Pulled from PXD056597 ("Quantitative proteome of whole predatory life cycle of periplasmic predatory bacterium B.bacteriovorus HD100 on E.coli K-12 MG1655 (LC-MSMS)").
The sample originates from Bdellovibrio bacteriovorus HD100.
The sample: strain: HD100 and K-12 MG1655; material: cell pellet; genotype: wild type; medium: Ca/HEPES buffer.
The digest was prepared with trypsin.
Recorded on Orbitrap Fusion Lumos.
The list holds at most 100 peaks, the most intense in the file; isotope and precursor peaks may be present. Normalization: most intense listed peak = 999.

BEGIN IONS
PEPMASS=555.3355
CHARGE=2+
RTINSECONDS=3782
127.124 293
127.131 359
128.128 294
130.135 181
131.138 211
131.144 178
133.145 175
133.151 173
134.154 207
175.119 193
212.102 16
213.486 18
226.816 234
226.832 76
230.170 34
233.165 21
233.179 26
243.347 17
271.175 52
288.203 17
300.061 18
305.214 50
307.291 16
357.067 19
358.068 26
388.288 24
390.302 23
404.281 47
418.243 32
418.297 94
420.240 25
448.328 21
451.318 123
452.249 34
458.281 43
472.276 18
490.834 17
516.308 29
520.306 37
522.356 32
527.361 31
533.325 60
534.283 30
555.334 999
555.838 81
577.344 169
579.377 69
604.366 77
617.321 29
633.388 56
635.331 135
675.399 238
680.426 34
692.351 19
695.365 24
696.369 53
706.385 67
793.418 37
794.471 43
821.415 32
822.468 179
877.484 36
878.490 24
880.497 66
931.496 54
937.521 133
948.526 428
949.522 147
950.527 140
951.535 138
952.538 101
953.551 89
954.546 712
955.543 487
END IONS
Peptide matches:
* (tmtpro)-VEAAFIR - 99%
Mods: a TMTpro tag on the N-terminus | Formula: C45[13C]7H85N11[15N]2O13 | Calculated mass: 1108.6565 Da | Error: -0.1 ppm | Explained intensity: 51% | Cleavages seen: 6 of 6 | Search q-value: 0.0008 | Source protein: Membrane protein containing HD superfamily hydrolase domain (Bd1486, Q6MMY4) | Protein positions: 767-773 | Taxon: Bdellovibrio bacteriovorus
Peak assignments: 555.334 precursor++, 127.131 reporter ion, 128.128 reporter ion, 127.124 reporter ion, 675.399 b4, 131.138 reporter ion, 134.154 reporter ion, 175.119 y1, 130.135 reporter ion, 822.468 b5, 131.144 reporter ion, 133.145 reporter ion, 133.151 reporter ion, 577.344 y5, 555.838 precursor++ iso1, 604.366 b3, 706.385 y6, 533.325 b2, 271.175 y2-NH3, 305.214 tag ion, 404.281 b1, 794.471 a5, 418.243 y3-NH3, 288.203 y2